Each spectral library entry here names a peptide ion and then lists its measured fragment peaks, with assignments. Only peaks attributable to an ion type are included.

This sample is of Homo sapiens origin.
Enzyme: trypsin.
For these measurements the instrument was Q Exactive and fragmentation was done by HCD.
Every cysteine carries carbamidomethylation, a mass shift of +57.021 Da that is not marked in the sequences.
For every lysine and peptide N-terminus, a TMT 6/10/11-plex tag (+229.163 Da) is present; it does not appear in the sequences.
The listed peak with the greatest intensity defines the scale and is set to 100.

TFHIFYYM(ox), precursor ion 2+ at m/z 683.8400
110.071	23	imm. H
120.081	14	imm. F
136.076	33	imm. Y
166.053	45	y_1+
230.170	19	cleaved tag
265.119	16	y_2-CH4SO+
329.117	30	y_2+
331.219	9	b_1+
364.719	22	b_4++
438.253	6	b_5++
450.292	6	a_2+
478.289	48	b_2+
587.353	20	a_3+
615.348	100	b_3+
700.435	6	a_4+
710.420	3	b_4-H2O+
728.433	16	b_4+
875.502	6	b_5+
Probability correct: 99%

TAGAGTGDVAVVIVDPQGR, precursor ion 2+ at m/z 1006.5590
158.092	3	y_1-NH3+
175.119	10	y_1+
226.119	8	internal PQ
230.170	21	cleaved tag
232.141	4	y_2+
303.223	4	a_1+
331.218	6	b_1+
402.258	3	b_2+
439.240	7	y_4-H2O+
440.225	7	y_4-NH3+
457.252	100	y_4+
459.278	7	b_3+
530.314	5	b_4+
860.434	15	b_8+
959.504	8	b_9+
1030.538	9	b_10+
1129.607	9	b_11+
1152.672	5	y_11+
1228.678	7	b_12+
Probability correct: 90%